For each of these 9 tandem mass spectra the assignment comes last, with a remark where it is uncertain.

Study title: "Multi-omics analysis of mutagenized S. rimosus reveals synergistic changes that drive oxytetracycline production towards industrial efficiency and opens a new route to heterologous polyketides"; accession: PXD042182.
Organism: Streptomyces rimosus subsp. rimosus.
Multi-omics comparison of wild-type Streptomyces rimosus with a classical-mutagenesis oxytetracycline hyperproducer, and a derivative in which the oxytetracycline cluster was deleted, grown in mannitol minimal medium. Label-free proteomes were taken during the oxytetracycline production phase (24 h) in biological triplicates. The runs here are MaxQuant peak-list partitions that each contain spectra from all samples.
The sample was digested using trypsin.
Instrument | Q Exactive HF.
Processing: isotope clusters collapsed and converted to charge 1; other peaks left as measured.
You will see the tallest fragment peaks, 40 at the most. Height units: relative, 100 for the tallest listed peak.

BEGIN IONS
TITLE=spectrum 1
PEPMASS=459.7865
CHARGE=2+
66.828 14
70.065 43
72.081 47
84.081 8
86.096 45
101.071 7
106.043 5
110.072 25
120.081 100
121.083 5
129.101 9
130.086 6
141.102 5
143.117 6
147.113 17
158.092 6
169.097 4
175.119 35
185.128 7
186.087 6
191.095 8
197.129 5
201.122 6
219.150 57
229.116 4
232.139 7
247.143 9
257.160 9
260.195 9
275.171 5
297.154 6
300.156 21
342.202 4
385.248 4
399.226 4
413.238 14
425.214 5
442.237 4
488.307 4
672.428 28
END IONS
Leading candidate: FVALDLLK (confidence 0.95)
Share of listed intensity explained: 66%
Peak assignments: 147.113 -> y1 | 260.195 -> y2 | 488.307 -> y4 | 672.428 -> y6 | 247.143 -> b2 | 129.101 -> y1-H2O | 130.086 -> y1-NH3 | 219.150 -> a2 | 185.128 -> int. AL | 201.122 -> int. LD-CO | 229.116 -> int. LD | 300.156 -> int. ALD | 342.202 -> int. LDL | 399.226 -> int. VALD | 413.238 -> int. ALDL | 72.081 -> imm. V | 84.081 -> imm. K-NH3 | 86.096 -> imm. L/I | 120.081 -> imm. F | 121.083 -> imm. F M+1

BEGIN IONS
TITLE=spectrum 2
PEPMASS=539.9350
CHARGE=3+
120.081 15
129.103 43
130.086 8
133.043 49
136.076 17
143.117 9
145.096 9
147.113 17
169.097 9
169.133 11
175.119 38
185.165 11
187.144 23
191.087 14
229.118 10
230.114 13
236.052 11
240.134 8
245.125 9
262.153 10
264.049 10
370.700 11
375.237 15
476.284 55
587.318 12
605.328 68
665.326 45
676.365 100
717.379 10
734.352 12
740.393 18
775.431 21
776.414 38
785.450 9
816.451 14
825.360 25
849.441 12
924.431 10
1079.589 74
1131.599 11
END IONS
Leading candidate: EGGDKPVC[Carbamidomethyl]VAETLSR (confidence 0.99)
Share of listed intensity explained: 52%
Peak assignments: 175.119 -> y1 | 262.153 -> y2 | 375.237 -> y3 | 476.284 -> y4 | 605.328 -> y5 | 676.365 -> y6 | 775.431 -> y7 | 1131.599 -> y10 | 245.125 -> y2-NH3 | 587.318 -> y5-H2O | 665.326 -> b7-H2O | 825.360 -> b8-H2O | 924.431 -> b9-H2O | 133.043 -> imm. C(cam)

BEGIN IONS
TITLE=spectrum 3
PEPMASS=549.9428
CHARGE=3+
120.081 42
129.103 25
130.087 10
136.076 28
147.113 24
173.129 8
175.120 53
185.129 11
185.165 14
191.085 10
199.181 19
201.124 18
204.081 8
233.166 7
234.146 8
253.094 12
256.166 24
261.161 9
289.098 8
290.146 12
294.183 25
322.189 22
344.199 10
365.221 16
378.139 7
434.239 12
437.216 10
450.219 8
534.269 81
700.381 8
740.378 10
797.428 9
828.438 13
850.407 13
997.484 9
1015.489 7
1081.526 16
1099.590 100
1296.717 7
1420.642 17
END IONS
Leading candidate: VLSEHGSGTFVPFDR (confidence 0.90)
Share of listed intensity explained: 35%
Peak assignments: 175.120 -> y1 | 290.146 -> y2 | 437.216 -> y3 | 534.269 -> y4 | 450.219 -> y12(3+) | 1015.489 -> b10 | 850.407 -> b9-H2O | 997.484 -> b10-H2O | 185.165 -> a2 | 344.199 -> int. FVP | 120.081 -> imm. F

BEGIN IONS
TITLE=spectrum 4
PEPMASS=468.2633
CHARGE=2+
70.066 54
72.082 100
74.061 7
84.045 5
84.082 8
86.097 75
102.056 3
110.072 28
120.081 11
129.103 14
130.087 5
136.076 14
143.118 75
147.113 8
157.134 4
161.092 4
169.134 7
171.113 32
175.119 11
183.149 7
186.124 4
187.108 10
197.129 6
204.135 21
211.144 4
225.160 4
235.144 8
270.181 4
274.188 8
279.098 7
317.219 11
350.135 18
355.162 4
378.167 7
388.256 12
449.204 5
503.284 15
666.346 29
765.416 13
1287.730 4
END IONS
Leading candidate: GLVYDALGK (confidence 0.99)
Share of listed intensity explained: 73%
Peak assignments: 147.113 -> y1 | 204.135 -> y2 | 317.219 -> y3 | 388.256 -> y4 | 503.284 -> y5 | 666.346 -> y6 | 765.416 -> y7 | 171.113 -> b2 | 270.181 -> b3 | 129.103 -> y1-H2O | 130.087 -> y1-NH3 | 186.124 -> y2-H2O | 187.108 -> y2-NH3 | 143.118 -> a2 | 279.098 -> int. YD | 350.135 -> int. YDA | 378.167 -> int. VYD | 449.204 -> int. VYDA | 72.082 -> imm. V | 84.082 -> imm. K-NH3 | 86.097 -> imm. L/I | 136.076 -> imm. Y

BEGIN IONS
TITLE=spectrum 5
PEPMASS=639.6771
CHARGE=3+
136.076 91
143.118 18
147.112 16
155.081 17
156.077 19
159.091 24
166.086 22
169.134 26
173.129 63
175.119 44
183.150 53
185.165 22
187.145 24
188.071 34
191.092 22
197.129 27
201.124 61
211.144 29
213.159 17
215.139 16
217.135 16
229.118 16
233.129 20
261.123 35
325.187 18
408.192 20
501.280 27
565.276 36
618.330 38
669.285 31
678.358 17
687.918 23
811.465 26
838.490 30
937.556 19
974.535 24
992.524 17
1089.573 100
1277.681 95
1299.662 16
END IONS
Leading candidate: LLGGQVGGETVDLLSGM[Oxidation]VR (confidence 0.60)
Peak assignments: 175.119 -> y1 | 565.276 -> y5 | 678.358 -> y6 | 618.330 -> y11(2+) | 501.280 -> y5-CH4SO | 1089.573 -> y10-NH3

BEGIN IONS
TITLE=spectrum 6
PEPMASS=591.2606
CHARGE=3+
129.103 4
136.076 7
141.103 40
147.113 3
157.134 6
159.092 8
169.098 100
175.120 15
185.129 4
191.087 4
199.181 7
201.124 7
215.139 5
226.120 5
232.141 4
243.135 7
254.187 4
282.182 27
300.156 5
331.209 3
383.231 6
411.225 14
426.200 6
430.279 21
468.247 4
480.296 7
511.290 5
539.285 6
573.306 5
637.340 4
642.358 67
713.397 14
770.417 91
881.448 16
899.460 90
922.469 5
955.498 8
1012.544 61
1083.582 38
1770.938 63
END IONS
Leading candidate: DLWGYDSSSNTAYHR (confidence 0.60)
Peak assignments: 175.120 -> y1 | 201.124 -> a2 | 136.076 -> imm. Y | 159.092 -> imm. W

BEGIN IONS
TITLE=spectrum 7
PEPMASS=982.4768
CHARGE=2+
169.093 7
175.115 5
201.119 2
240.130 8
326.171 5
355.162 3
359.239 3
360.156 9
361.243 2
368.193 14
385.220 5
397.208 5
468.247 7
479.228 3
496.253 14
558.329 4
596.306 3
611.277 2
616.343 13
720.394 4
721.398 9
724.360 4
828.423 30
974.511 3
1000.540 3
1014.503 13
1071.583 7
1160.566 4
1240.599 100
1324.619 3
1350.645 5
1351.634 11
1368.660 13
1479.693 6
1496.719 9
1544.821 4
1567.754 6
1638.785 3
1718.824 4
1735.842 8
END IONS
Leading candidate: DLPAAQQPEWPDQEALR (confidence 0.99)
Share of listed intensity explained: 77%
Peak assignments: 359.239 -> y3 | 616.343 -> y5 | 828.423 -> y7 | 1014.503 -> y8 | 1240.599 -> y10 | 1368.660 -> y11 | 1496.719 -> y12 | 1567.754 -> y13 | 1638.785 -> y14 | 1735.842 -> y15 | 326.171 -> b3 | 397.208 -> b4 | 468.247 -> b5 | 596.306 -> b6 | 724.360 -> b7 | 1350.645 -> y11-H2O | 1351.634 -> y11-NH3 | 1479.693 -> y12-NH3 | 1718.824 -> y15-NH3 | 355.162 -> int. QPE | 368.193 -> int. PAAQ | 496.253 -> int. PAAQQ

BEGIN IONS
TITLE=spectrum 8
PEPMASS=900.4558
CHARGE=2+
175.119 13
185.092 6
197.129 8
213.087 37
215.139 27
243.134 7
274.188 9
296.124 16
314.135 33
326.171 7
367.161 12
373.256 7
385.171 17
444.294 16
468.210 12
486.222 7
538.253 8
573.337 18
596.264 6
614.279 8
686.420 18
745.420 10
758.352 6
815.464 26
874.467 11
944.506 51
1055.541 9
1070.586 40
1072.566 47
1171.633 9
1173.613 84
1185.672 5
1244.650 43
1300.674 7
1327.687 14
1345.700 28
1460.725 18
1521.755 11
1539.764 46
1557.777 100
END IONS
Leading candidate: ELPDTATQEEIEAVVR (confidence 0.99)
Share of listed intensity explained: 84%
Peak assignments: 175.119 -> y1 | 274.188 -> y2 | 373.256 -> y3 | 444.294 -> y4 | 573.337 -> y5 | 686.420 -> y6 | 815.464 -> y7 | 944.506 -> y8 | 1072.566 -> y9 | 1173.613 -> y10 | 1244.650 -> y11 | 1345.700 -> y12 | 1460.725 -> y13 | 1557.777 -> y14 | 243.134 -> b2 | 1055.541 -> y9-NH3 | 1327.687 -> y12-H2O | 1539.764 -> y14-H2O | 538.253 -> b5-H2O | 215.139 -> a2 | 185.092 -> int. PD-CO | 213.087 -> int. PD | 296.124 -> int. PDT-H2O | 314.135 -> int. PDT | 326.171 -> int. LPD | 385.171 -> int. PDTA | 486.222 -> int. PDTAT | 614.279 -> int. PDTATQ

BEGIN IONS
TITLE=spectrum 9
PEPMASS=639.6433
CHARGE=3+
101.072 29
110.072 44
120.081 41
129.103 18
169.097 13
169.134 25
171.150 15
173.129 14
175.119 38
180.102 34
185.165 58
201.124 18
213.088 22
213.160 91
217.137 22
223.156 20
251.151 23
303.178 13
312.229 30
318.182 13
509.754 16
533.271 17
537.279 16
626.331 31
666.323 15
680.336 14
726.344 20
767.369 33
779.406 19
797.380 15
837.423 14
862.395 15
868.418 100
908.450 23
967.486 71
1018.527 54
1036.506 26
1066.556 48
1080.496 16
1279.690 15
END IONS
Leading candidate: HIFLDPNPDAATSYAER (confidence 0.90)
Share of listed intensity explained: 31%
Peak assignments: 175.119 -> y1 | 726.344 -> y6 | 797.380 -> y7 | 868.418 -> y8 | 1080.496 -> y10 | 251.151 -> b2 | 626.331 -> b5 | 837.423 -> b7 | 223.156 -> a2 | 110.072 -> imm. H | 120.081 -> imm. F